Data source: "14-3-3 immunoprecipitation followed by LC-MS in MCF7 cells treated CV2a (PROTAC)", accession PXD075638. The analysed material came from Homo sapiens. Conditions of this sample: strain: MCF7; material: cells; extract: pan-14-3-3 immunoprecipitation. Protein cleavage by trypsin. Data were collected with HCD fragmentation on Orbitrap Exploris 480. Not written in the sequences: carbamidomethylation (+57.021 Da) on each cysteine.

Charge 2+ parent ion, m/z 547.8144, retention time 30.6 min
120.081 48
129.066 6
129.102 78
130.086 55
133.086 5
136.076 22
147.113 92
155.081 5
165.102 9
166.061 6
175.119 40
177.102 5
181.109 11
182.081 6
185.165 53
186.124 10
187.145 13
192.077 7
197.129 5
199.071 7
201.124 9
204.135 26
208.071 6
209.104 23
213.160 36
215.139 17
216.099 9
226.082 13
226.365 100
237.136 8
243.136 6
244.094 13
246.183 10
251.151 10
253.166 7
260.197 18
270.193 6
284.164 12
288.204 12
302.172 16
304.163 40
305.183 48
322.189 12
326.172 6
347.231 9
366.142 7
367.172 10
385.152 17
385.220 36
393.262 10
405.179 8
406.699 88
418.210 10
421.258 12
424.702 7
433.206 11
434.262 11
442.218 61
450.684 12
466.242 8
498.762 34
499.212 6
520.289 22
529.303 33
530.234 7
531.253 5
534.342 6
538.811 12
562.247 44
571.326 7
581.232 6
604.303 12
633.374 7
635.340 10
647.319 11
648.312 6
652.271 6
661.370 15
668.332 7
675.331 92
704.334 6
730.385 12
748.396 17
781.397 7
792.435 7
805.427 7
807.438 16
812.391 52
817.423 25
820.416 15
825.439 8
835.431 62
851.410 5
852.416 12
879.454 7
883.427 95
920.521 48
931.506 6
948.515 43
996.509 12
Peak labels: y(1) 147.113; y(2) 260.197; y(3) 347.231; y(4) 434.262; y(7) 825.439; b(2) 270.193; b(3) 385.220; b(5) 661.370; b(6) 748.396; b(7) 835.431; b(8) 948.515; y(1)-H2O 129.102; y(1)-NH3 130.086; b(2)-NH3 253.166; b(4)-NH3 531.253; b(6)-H2O 730.385; b(7)-H2O 817.423; b(8)-NH3^2 466.242; a(5) 633.374; a(7) 807.438; a(8) 920.521; precursor-H2O^2 538.811; immonium Y 136.076
Best hit: LRDYISSLK, probability 99%
Theoretical neutral mass: 1093.6132 Da
Matched intensity: 30%
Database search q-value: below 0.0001
Protein match: Ras-specific guanine nucleotide-releasing factor RalGPS2 (RALGPS2, Q86X27)
Protein's organism: Homo sapiens
Measured neutral mass: 1093.614 Da
Order not fixed by the main ion series: L1-R2, Y4-I5